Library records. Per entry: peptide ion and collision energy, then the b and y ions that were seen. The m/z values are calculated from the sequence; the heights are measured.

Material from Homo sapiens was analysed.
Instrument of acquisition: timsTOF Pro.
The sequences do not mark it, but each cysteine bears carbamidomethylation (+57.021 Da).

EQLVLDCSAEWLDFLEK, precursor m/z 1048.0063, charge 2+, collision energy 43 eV
258.11	77	b2
371.19	95	b3
389.24	85	y3
470.26	88	b4
536.31	28	y4
583.34	72	b5
651.33	100	y5
698.37	56	b6
1150.58	65	y9
1237.61	29	y10
1512.67	43	y12

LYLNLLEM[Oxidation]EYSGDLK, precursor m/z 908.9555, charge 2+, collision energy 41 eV
260.20	100	y2
277.15	53	b2
375.22	10	y3
390.24	53	b3
432.25	63	y4
504.28	86	b4
519.28	74	y5
617.37	32	b5
682.34	27	y6
730.45	39	b6
811.38	90	y7
859.49	32	b7
958.42	20	y8
1087.46	65	y9
1135.57	31	b9
1200.55	60	y10
1427.67	21	y12

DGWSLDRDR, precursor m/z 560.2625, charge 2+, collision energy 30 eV
290.15	100	y2
359.14	73	b3
446.17	42	b4
446.25	96	y3
561.27	60	y4
674.28	56	b6
674.36	39	y5
761.39	23	y6
830.38	18	b7
945.41	31	b8

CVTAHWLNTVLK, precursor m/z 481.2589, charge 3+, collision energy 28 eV
260.20	49	y2
378.17	59	b6++
460.31	47	y4
505.79	100	y8++
542.26	61	b9++
569.25	69	b5
574.36	29	y5
591.84	79	y10++
687.44	44	y6
868.41	52	b7
873.52	28	y7
982.46	81	b8
1010.58	27	y8
1081.62	52	y9

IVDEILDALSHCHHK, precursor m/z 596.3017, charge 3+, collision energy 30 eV
213.16	68	b2
284.17	37	y2
421.23	44	y3
457.23	64	b4
495.24	58	y8++
552.75	31	y9++
570.31	55	b5
581.26	47	y4
609.30	45	y10++
665.84	59	y11++
683.40	48	b6
718.32	23	y5
730.36	77	y12++
787.87	100	y13++
798.42	9	b7
805.35	47	y6
837.41	48	y14++
869.46	37	b8
918.44	48	y7
989.47	43	y8
1104.50	45	y9
1217.58	49	y10

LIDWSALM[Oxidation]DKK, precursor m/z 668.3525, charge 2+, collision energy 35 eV
275.21	63	y2
342.20	85	b3
528.28	20	b4
537.27	100	y4
650.35	53	y5
686.35	68	b6
721.39	10	y6
799.43	37	b7
808.42	79	y7
994.50	22	y8
1109.53	59	y9
1222.61	30	y10

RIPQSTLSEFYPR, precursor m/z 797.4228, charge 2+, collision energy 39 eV
270.19	100	b2
435.24	55	y3
582.30	90	y4
683.38	76	b6
796.47	53	b7
798.38	72	y6
1012.51	54	y8
1012.54	58	b9
1099.54	51	y9
1159.61	60	b10
1322.67	53	b11
1324.65	56	y11
1437.74	13	y12

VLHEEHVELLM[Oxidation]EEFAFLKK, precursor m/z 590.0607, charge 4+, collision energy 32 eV
275.21	20	y2
350.22	15	b3
373.19	13	b6++
377.24	17	y6++
388.29	18	y3
422.72	10	b7++
479.26	16	b4
487.24	68	b8++
506.28	10	y8++
535.36	43	y4
543.78	100	b9++
600.32	11	b10++
606.40	49	y5
608.30	19	b5
673.84	23	b11++
738.36	35	b12++
745.36	21	b6
753.47	35	y6
757.40	9	y12++
802.88	11	b13++
844.43	10	b7
876.42	11	b14++
882.51	16	y7
973.47	13	b8
1011.55	10	y8
1086.56	12	b9
1158.59	9	y9
1199.64	6	b10

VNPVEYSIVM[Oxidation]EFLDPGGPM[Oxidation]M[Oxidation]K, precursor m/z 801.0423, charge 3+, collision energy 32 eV
375.17	89	y7++
410.24	35	b4
489.23	55	y9++
538.24	30	y4
539.28	35	b5
562.76	57	y10++
595.26	30	y5
700.80	40	y12++
702.35	8	b6
749.33	54	y7
750.33	30	y13++
789.38	35	b7
806.87	100	y14++
864.36	28	y8
902.46	71	b8
977.44	39	y9
996.44	25	y17++
1045.98	43	y18++
1094.50	36	y19++
1148.57	21	b10
1277.61	39	b11

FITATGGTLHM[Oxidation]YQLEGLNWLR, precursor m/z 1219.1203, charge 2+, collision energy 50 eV
474.28	36	y3
534.29	100	b5
588.33	23	y4
648.34	29	b7
749.38	30	b8
758.43	62	y6
862.47	54	b9
887.47	38	y7
999.53	34	b10
1291.68	26	y10

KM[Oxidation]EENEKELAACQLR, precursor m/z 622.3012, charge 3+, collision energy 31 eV
276.14	29	b2
288.20	26	y2
324.17	35	y5++
324.64	50	b5++
359.69	36	y6++
405.18	26	b3
416.23	29	y7++
416.26	29	y3
453.21	33	b7++
517.73	42	b8++
534.22	13	b4
544.80	39	y9++
574.27	33	b9++
576.29	62	y4
609.32	35	y10++
609.79	18	b10++
645.31	15	b11++
647.33	57	y5
648.27	10	b5
718.37	100	y6
777.31	31	b6
795.38	30	y13++
831.45	42	y7
845.89	11	b14++
868.90	41	y14++
905.40	11	b7
960.49	35	y8
1034.45	11	b8
1088.59	4	y9
1217.63	17	y10

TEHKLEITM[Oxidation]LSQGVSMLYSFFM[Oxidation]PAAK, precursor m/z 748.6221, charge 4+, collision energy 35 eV
289.19	49	y3
368.16	87	b3
386.24	74	y4
414.21	59	y7++
496.25	81	b4
533.28	49	y5
539.26	49	y9++
550.28	34	b9++
606.82	55	b10++
609.34	24	b5
650.33	71	b11++
680.34	72	y6
704.84	32	y12++
714.36	74	b12++
738.38	21	b6
742.87	59	b13++
792.41	54	b14++
827.41	26	y7
835.92	75	b15++
851.46	57	b7
901.44	35	b16++
914.44	100	y8
946.97	37	y17++
952.51	29	b8
1077.51	27	y9
1083.03	59	b19++
1190.59	22	y10

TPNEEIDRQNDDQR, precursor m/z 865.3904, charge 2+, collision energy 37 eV
303.18	68	y2
418.20	64	y3
442.19	100	b4
571.24	72	b5
647.27	99	y5
799.35	19	b7
931.43	89	y7
1427.60	67	b12

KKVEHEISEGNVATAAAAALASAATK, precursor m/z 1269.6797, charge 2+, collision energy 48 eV
622.37	100	b5
732.43	11	y8
751.41	34	b6
864.49	42	b7
1188.66	43	y14
1251.63	24	b11
1421.74	70	b13
1674.87	21	y19